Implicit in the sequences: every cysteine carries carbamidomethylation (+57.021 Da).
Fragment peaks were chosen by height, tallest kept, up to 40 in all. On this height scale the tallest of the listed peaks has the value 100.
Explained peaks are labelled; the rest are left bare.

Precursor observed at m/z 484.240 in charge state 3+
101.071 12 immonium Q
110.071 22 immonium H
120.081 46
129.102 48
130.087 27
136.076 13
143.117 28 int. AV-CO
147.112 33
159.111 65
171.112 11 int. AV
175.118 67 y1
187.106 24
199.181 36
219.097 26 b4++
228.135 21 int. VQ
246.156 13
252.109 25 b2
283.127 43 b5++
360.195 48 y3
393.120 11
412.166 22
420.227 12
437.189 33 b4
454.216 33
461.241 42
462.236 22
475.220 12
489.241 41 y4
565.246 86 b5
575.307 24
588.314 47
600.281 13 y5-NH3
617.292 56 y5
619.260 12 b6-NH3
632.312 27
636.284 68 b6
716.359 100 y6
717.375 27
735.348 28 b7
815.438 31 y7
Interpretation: HNANQAVVQEANR
Confidence in the match: near certain
PTMs: none
Formula: C58H95N23O21
Intensity explained: 57%
Bond coverage: 9 of 12
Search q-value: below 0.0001
Species: Saccharomyces cerevisiae
Neutral mass: 1449.698 Da

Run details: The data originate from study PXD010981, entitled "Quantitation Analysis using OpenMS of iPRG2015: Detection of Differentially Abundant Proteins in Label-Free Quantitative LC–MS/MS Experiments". Species of origin: Saccharomyces cerevisiae. The sample: strain: S288c (ATCC 204508); material: tryptic digest of whole cells with spiked-in protein digests; spike-in mixture: sample 1. The protease here was trypsin. The mass spectrometer used was Q Exactive, with HCD as the fragmentation method.